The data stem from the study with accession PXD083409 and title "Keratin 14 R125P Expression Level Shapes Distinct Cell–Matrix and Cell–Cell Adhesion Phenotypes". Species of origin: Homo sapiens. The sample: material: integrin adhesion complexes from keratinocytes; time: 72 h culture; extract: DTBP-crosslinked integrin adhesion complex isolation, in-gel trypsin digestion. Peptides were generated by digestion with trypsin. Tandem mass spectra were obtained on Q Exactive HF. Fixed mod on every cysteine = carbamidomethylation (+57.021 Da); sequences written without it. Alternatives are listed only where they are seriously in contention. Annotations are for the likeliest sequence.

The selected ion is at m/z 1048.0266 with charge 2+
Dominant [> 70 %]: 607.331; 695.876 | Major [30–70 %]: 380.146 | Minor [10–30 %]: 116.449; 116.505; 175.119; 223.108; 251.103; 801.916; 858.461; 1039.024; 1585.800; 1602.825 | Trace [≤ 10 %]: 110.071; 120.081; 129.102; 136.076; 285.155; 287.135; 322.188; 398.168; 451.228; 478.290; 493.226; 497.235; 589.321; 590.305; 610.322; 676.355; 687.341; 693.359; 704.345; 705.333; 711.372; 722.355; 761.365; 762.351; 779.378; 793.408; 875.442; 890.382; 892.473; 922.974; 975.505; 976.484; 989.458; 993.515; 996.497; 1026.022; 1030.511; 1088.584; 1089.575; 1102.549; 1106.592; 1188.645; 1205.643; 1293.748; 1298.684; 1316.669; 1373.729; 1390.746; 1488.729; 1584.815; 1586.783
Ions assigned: y1 at 175.12 | y2 at 322.19 | y3 at 478.29 | y4 at 607.33 | y5 at 722.36 | y6 at 779.38 | y7 at 892.47 | y8 at 993.52 | y9 at 1106.59 | y12 at 1390.75 | y12++ at 695.88 | y14 at 1602.83 | y14++ at 801.92 | y15++ at 858.46 | y16++ at 922.97 | b2 at 251.10 | b3 at 380.15 | b4 at 493.23 | b8 at 890.38 | b9 at 989.46 | b10 at 1102.55 | b12 at 1316.67 | b14 at 1488.73 | y4-H2O at 589.32 | y4-NH3 at 590.31 | y5-H2O at 704.35 | y5-NH3 at 705.33 | y6-H2O at 761.37 | y6-NH3 at 762.35 | y7-NH3 at 875.44 | y8-H2O at 975.51 | y8-NH3 at 976.48 | y9-H2O at 1088.58 | y9-NH3 at 1089.58 | y10-NH3 at 1188.65 | y12-NH3 at 1373.73 | y14-H2O at 1584.82 | y14-NH3 at 1585.80 | y14-NH3++ at 793.41 | b12-H2O at 1298.68 | a2 at 223.11 | prec-H2O++ at 1039.02 | int GQV at 285.16 | int PDGQ at 398.17 | int PDGQV at 497.24 | int PDGQVI at 610.32 | Imm-F at 120.08 | Imm-Y at 136.08
Best hit: SYELPDGQVITIGN(deam)ERFR (99%)
Mass error: +0.2 ppm | Share of listed intensity explained: 87% | Bonds covered: 14 of 17 | Order not fixed by the main ion series: S1-Y2, P5-D6, G7-Q8